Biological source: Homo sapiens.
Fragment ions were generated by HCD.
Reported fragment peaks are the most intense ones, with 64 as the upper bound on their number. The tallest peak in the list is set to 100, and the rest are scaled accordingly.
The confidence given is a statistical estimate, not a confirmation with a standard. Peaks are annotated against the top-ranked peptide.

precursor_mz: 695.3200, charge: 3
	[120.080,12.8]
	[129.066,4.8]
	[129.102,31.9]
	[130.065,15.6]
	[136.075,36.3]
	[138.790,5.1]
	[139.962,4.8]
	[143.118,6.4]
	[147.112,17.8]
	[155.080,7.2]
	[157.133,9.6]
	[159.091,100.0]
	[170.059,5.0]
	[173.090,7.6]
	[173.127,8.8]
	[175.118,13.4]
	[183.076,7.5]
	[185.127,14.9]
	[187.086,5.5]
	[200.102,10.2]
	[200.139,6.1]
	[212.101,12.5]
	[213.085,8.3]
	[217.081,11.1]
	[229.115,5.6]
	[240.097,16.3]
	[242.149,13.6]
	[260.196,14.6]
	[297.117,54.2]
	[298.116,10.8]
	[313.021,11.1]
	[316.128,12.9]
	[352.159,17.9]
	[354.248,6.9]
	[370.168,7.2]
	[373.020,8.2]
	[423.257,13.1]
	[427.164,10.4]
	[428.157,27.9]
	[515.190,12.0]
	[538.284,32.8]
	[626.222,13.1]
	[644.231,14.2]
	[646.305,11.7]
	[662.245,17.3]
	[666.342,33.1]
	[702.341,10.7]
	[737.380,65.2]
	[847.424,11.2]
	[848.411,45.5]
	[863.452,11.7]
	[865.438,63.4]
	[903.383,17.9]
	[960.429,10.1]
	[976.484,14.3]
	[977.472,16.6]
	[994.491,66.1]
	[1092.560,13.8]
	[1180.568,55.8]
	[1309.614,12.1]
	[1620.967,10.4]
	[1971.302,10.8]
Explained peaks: 147.112 y1 +K; 260.196 y2 +L; 423.257 y3 +Y; 538.284 y4 +D; 666.342 y5 +Q; 737.380 y6 +A; 865.438 y7 +Q; 1180.568 y9 +WE; 662.245 b7; 903.383 b9 +LQ; 129.102 y1-18; 847.424 y7-18; 848.411 y7-17; 646.305 y10-17^2; 183.076 b2-18; 240.097 b3-18; 297.117 b4-18; 428.157 b5-18; 515.190 b6-18; 644.231 b7-18; 173.090 a2; 129.066 int AG; 200.102 int QA; 217.081 int SE; 242.149 int LQ; 298.116 int WE-18; 316.128 int WE; 136.075 imm. Y; 159.091 imm. W
Peptide: EAGGMSELQWEQAQDYLK picked at isotope +1
Match probability: 0.90
Protein match: Matrilysin (MMP7, P09237)
Taxon: Homo sapiens
Precursor neutral mass: 2082.938 Da (M+1 peak)
Order not fixed by the main ion series: E1-E7, L8-Q9, W10-E11